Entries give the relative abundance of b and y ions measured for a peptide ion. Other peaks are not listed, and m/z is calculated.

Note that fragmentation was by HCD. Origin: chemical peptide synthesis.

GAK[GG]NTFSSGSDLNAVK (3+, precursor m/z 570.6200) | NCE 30
	977.490 = 100 [y10]
	803.426 = 80 [y8]
	890.458 = 64 [y9]
	586.294 = 47 [b5]
	746.404 = 38 [y7]
	659.372 = 32 [y6]
	147.113 = 28 [y1]
	544.345 = 28 [y5]
	733.363 = 26 [b6]
	371.204 = 25 [b3]
	431.261 = 18 [y4]
	246.181 = 10 [y2]
	317.218 = 10 [y3]
	129.066 = 8 [b2]
	485.247 = 8 [b4]
	791.397 = 8 [y14(2+)]
	243.127 = 7 [b4(2+)]
	410.701 = 5 [b7(2+)]
	445.733 = 5 [y9(2+)]
	1124.558 = 5 [y11]
	640.299 = 4 [b12(2+)]

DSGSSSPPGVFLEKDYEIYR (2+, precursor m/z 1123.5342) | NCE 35
	863.446 = 100 [y14(2+)]
	743.372 = 27 [y5]
	814.920 = 21 [y13(2+)]
	986.494 = 12 [y7]
	175.119 = 11 [y1]
	1115.537 = 11 [y8]
	1375.689 = 11 [y10]
	451.266 = 9 [y3]
	858.399 = 9 [y6]
	347.120 = 8 [b4]
	1228.621 = 7 [y9]
	203.066 = 4 [b2]
	338.182 = 4 [y2]
	906.962 = 4 [y15(2+)]
	521.184 = 3 [b6]
	580.309 = 3 [y4]
	766.393 = 3 [y12(2+)]
	260.088 = 2 [b3]
	688.348 = 2 [y10(2+)]
	871.379 = 2 [b10]
	1628.832 = 2 [y13]
	434.152 = 1 [b5]
	1531.779 = 1 [y12]

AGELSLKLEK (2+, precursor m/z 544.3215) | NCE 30
	717.451 = 100 [y6]
	258.108 = 56 [b3]
	830.535 = 47 [y7]
	508.803 = 45 [y9(2+)]
	147.113 = 30 [y1]
	129.066 = 22 [b2]
	630.419 = 21 [y5]
	517.334 = 19 [y4]
	480.292 = 17 [y8(2+)]
	415.771 = 14 [y7(2+)]
	959.577 = 10 [y8]
	1016.599 = 10 [y9]
	371.193 = 9 [b4]
	276.155 = 6 [y2]
	458.225 = 5 [b5]
	571.309 = 3 [b6]

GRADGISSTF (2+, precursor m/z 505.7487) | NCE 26
	845.411 = 100 [b9]
	166.086 = 88 [y1]
	744.363 = 72 [b8]
	267.134 = 60 [y2]
	570.299 = 60 [b6]
	657.331 = 60 [b7]
	329.169 = 8 [b7(2+)]
	285.653 = 6 [b6(2+)]
	354.166 = 6 [y3]
	441.198 = 5 [y4]
	457.215 = 5 [b5]

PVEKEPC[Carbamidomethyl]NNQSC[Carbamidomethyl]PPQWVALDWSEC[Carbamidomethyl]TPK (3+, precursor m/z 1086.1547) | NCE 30
	907.433 = 100 [y15(2+)]
	1206.546 = 44 [y10]
	583.309 = 24 [b5]
	1022.425 = 24 [y8]
	1443.599 = 23 [b12]
	244.166 = 22 [y2]
	1305.614 = 21 [y11]
	1135.509 = 20 [y9]
	721.319 = 14 [y6]
	1491.694 = 11 [y12]
	326.171 = 10 [b3]
	505.244 = 10 [y4]
	634.286 = 9 [y5]
	722.303 = 9 [b12(2+)]
	197.128 = 8 [b2]
	345.213 = 7 [y3]
	454.266 = 7 [b4]
	954.435 = 7 [b8]
	1068.478 = 7 [b9]
	1283.568 = 7 [b11]
	976.425 = 6 [b16(2+)]
	642.288 = 5 [b11(2+)]
	680.361 = 5 [b6]
	883.385 = 5 [b15(2+)]
	840.392 = 4 [b7]
	858.906 = 4 [y14(2+)]
	1025.959 = 4 [b17(2+)]
	1196.536 = 4 [b10]
	1716.805 = 4 [y14]
	598.772 = 3 [b10(2+)]
	770.830 = 3 [b13(2+)]
	1061.478 = 3 [b18(2+)]
	1813.858 = 3 [y15]
	147.113 = 2 [y1]
	987.448 = 2 [y16(2+)]
	810.380 = 1 [y13(2+)]

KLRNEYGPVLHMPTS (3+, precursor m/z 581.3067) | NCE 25
	719.885 = 100 [b12(2+)]
	304.150 = 68 [y3]
	654.365 = 59 [b11(2+)]
	402.722 = 14 [b6(2+)]
	431.233 = 14 [b7(2+)]
	441.231 = 14 [y8(2+)]
	529.293 = 14 [b9(2+)]
	585.835 = 14 [b10(2+)]
	818.935 = 14 [b14(2+)]
	106.050 = 9 [y1]
	435.191 = 9 [y4]
	807.409 = 9 [y14(2+)]
	861.458 = 9 [b7]
	207.098 = 5 [y2]
	804.436 = 5 [b6]
	938.476 = 5 [y9]

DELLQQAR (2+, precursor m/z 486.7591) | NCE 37
	245.077 = 100 [b2]
	615.357 = 82 [y5]
	502.273 = 75 [y4]
	175.119 = 62 [y1]
	728.441 = 45 [y6]
	374.215 = 23 [y3]
	358.161 = 12 [b3]
	246.156 = 10 [y2]

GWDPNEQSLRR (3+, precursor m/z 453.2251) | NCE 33
	500.270 = 100 [y8(2+)]
	557.784 = 19 [y9(2+)]
	244.108 = 14 [b2]
	175.119 = 6 [y1]
	451.744 = 4 [y7(2+)]
	330.201 = 3 [y5(2+)]
	359.135 = 2 [b3]
	394.722 = 1 [y6(2+)]

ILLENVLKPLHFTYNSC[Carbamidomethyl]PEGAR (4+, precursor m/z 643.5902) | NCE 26
	529.273 = 100 [y5]
	782.395 = 50 [y20(3+)]
	265.140 = 30 [y5(2+)]
	227.175 = 25 [b2]
	820.090 = 19 [y21(3+)]
	942.025 = 14 [b16(2+)]
	898.509 = 13 [b15(2+)]
	628.352 = 11 [b16(3+)]
	303.178 = 9 [y3]
	689.304 = 7 [y6]
	776.354 = 7 [y13(2+)]
	432.220 = 6 [y4]
	824.880 = 5 [y14(2+)]
	890.378 = 5 [y8]
	945.470 = 5 [y16(2+)]
	599.342 = 4 [b15(3+)]
	682.413 = 4 [b6]
	744.700 = 4 [y19(3+)]
	345.155 = 3 [y6(2+)]
	701.686 = 3 [y18(3+)]
	841.487 = 3 [b14(2+)]
	888.928 = 3 [y15(2+)]
	1022.040 = 3 [b17(2+)]
	1052.026 = 3 [y18(2+)]
	1053.442 = 3 [y9]
	1154.490 = 3 [y10]
	175.119 = 2 [y1]
	340.259 = 2 [b3]
	795.497 = 2 [b7]
	995.004 = 2 [y17(2+)]
	1301.558 = 2 [y11]
	583.345 = 1 [b5]
	759.956 = 1 [b13(2+)]
	1116.547 = 1 [y19(2+)]

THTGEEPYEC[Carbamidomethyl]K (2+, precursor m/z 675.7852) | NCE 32
	239.114 = 100 [b2]
	1112.456 = 55 [y9]
	696.302 = 42 [y5]
	307.143 = 34 [y2]
	1011.409 = 27 [y8]
	625.261 = 17 [y10(2+)]
	340.162 = 16 [b3]
	655.268 = 12 [b6]
	436.186 = 8 [y3]
	825.345 = 7 [y6]
	1044.427 = 7 [b9]
	147.113 = 5 [y1]
	526.226 = 4 [b5]
	915.384 = 4 [b8]
	599.249 = 3 [y4]
	954.387 = 3 [y7]
	376.664 = 2 [b7(2+)]
	1204.458 = 2 [b10]
	397.183 = 1 [b4]

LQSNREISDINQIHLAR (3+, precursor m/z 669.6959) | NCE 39
	1043.512 = 100 [b9]
	496.299 = 87 [y4]
	175.119 = 65 [y1]
	609.383 = 46 [y5]
	851.485 = 35 [y7]
	359.240 = 34 [y3]
	737.442 = 29 [y6]
	242.150 = 22 [b2]
	246.156 = 22 [y2]
	248.653 = 17 [y4(2+)]
	883.469 = 16 [y15(2+)]
	1270.639 = 13 [b11]
	728.369 = 12 [b6]
	841.453 = 10 [b7]
	947.498 = 9 [y16(2+)]
	964.569 = 8 [y8]
	1156.596 = 6 [b10]
	1166.628 = 6 [y10]
	426.246 = 5 [y7(2+)]
	364.688 = 4 [b6(2+)]
	369.224 = 4 [y6(2+)]
	599.326 = 4 [b5]
	635.823 = 4 [b11(2+)]
	928.485 = 4 [b8]
	522.259 = 3 [b9(2+)]

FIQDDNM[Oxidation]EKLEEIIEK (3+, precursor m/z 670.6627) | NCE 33
	875.414 = 100 [y14(2+)]
	811.385 = 73 [y13(2+)]
	276.155 = 69 [y2]
	261.160 = 54 [b2]
	147.113 = 51 [y1]
	389.239 = 45 [y3]
	753.871 = 33 [y12(2+)]
	873.493 = 28 [y7]
	696.358 = 25 [y11(2+)]
	760.409 = 25 [y6]
	867.916 = 21 [b14(2+)]
	931.956 = 21 [y15(2+)]
	502.324 = 19 [y4]
	631.366 = 18 [y5]
	932.438 = 15 [b15(2+)]
	1001.588 = 13 [y8]
	1130.630 = 12 [y9]
	639.336 = 10 [y10(2+)]
	1277.666 = 4 [y10]
	501.298 = 3 [y8(2+)]
	565.819 = 1 [y9(2+)]

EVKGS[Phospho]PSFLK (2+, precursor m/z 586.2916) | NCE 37
	147.113 = 100 [y1]
	591.350 = 71 [y5]
	260.197 = 46 [y2]
	472.236 = 20 [y8(2+)]
	407.265 = 17 [y3]
	229.118 = 15 [b2]
	943.465 = 12 [y8]
	815.370 = 11 [y7]
	414.235 = 8 [b4]

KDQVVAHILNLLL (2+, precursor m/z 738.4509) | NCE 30
	616.362 = 100 [b11(2+)]
	559.819 = 95 [b10(2+)]
	672.904 = 33 [b12(2+)]
	389.714 = 16 [b7(2+)]
	502.798 = 16 [b9(2+)]
	446.256 = 13 [b8(2+)]
	778.421 = 12 [b7]
	891.505 = 12 [b8]
	1004.589 = 11 [b9]
	245.186 = 9 [y2]
	1118.632 = 6 [b10]
	1231.716 = 6 [b11]
	570.325 = 5 [b5]
	641.362 = 5 [b6]
	244.129 = 4 [b2]
	471.256 = 4 [b4]
	835.540 = 3 [y7]
	906.577 = 3 [y8]
	372.188 = 2 [b3]
	1347.799 = 2 [y12]
	132.102 = 1 [y1]